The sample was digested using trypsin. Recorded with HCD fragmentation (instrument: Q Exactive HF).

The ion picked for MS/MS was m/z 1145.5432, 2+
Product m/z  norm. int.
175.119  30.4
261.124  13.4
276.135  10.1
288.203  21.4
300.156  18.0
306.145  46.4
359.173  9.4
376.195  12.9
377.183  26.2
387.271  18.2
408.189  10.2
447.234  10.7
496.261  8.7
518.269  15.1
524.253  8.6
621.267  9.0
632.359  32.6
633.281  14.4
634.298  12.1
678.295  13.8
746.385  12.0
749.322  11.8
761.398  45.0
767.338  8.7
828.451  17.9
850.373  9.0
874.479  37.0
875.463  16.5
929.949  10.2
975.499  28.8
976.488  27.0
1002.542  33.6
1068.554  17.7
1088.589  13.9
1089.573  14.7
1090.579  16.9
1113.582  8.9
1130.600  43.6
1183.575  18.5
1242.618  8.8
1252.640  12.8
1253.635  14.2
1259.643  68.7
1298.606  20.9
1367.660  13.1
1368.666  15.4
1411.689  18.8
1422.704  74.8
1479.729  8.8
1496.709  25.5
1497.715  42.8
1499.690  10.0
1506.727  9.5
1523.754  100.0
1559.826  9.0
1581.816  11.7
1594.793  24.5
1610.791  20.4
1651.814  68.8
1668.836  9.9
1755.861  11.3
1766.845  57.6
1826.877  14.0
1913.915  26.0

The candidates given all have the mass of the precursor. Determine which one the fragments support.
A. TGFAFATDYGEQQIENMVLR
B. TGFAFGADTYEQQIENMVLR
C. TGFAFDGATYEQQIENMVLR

Best fit: C

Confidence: 0.99
Annotated peaks:
m/z 175.119: y1
m/z 276.135: internal-GFA
m/z 288.203: y2
m/z 306.145: b3
m/z 359.173: b4-H2O
m/z 377.183: b4
m/z 387.271: y3
m/z 524.253: b5
m/z 621.267: b6-H2O
m/z 632.359: y5
m/z 678.295: b7-H2O
m/z 749.322: b8-H2O
m/z 761.398: y6
m/z 767.338: b8
m/z 850.373: b9-H2O
m/z 874.479: y7
m/z 1002.542: y8
m/z 1113.582: y9-NH3
m/z 1130.600: y9
m/z 1242.618: y10-NH3
m/z 1259.643: y10
m/z 1422.704: y11
m/z 1506.727: y12-NH3
m/z 1523.754: y12
m/z 1594.793: y13
m/z 1651.814: y14
m/z 1766.845: y15
m/z 1913.915: y16